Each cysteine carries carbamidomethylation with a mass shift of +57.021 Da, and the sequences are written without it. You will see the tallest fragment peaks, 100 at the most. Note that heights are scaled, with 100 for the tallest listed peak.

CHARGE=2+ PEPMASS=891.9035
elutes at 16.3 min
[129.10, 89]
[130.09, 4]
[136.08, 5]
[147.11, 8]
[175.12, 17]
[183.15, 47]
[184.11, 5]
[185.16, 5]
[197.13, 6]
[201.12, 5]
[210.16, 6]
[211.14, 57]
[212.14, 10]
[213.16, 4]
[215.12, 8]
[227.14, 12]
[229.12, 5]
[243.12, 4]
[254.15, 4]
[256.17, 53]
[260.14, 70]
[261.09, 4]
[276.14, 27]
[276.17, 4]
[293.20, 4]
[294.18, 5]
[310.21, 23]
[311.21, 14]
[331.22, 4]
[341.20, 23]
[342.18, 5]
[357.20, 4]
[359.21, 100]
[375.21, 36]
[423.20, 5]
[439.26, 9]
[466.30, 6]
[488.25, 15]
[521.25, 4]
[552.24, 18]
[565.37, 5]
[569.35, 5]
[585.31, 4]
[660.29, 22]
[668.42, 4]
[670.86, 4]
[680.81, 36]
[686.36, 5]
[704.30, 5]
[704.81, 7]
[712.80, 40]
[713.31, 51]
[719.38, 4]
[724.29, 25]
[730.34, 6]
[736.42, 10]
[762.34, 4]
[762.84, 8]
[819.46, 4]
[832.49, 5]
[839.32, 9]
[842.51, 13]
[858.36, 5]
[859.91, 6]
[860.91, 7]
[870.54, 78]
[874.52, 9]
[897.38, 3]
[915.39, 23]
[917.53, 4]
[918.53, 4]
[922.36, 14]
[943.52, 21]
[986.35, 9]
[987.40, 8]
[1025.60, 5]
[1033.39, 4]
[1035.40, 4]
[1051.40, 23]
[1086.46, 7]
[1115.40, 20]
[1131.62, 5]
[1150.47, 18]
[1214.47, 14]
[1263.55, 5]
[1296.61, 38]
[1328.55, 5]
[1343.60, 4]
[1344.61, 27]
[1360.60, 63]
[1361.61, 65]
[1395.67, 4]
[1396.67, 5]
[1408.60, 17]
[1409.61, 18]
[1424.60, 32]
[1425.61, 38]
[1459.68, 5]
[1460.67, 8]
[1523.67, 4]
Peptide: MKVPLVEM(+15.99)DGDEM(+15.99)TR 99%
Calculated monoisotopic mass: 1781.7998 Da | Explained intensity: 53% | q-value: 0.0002 | From protein: Isocitrate dehydrogenase [NADP] (Cthe_0285, A3DC45) | Position in protein: 6-20 | Organism: Acetivibrio thermocellus | Residues the ladder does not order: M1-K2, P4-L5, G10-D11
Annotated peaks:
| m/z | ion |
|---|---|
| 175.12 | y1 |
| 243.12 | b2-NH3 |
| 260.14 | b2 |
| 276.17 | y2 |
| 310.21 | int. VPL |
| 331.22 | a3 |
| 341.20 | b3-H2O |
| 342.18 | b3-NH3 |
| 359.21 | b3 |
| 423.20 | y3 |
| 439.26 | int. PLVE |
| 488.25 | y4-CH4SO |
| 552.24 | y4 |
| 569.35 | b5 |
| 660.29 | y6-CH4SO |
| 668.42 | b6 |
| 680.81 | b12^2+ |
| 712.80 | y12^2+ |
| 713.31 | y12^2+ isotope |
| 724.29 | y6 |
| 730.34 | y13-CH4SO^2+ |
| 762.34 | y13^2+ |
| 839.32 | y7 |
| 859.91 | precursor-CH4SO^2+ |
| 922.36 | y8-CH4SO |
| 986.35 | y8 |
| 1051.40 | y9-CH4SO |
| 1115.40 | y9 |
| 1150.47 | y10-CH4SO |
| 1214.47 | y10 |
| 1263.55 | y11-CH4SO |
| 1296.61 | b12-CH4SO |
| 1343.60 | b12-NH3 |
| 1360.60 | b12 |
| 1361.61 | b12 isotope |
| 1424.60 | y12 |
| 1425.61 | y12 isotope |
| 1459.68 | y13-CH4SO |
| 1460.67 | y13-CH4SO isotope |
| 1523.67 | y13 |

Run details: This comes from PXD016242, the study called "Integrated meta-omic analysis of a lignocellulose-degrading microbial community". The sample: organism: SEM1b microbial consortium (Ruminiclostridium thermocellum, Coprothermobacter proteolyticus, Methanothermobacter thermautotrophicus and others); material: cells from culture; medium: spruce cellulose medium; time: 13 h. Proteolysis was carried out with trypsin. The peptide ions were fragmented by HCD; the mass spectrometer was Q Exactive.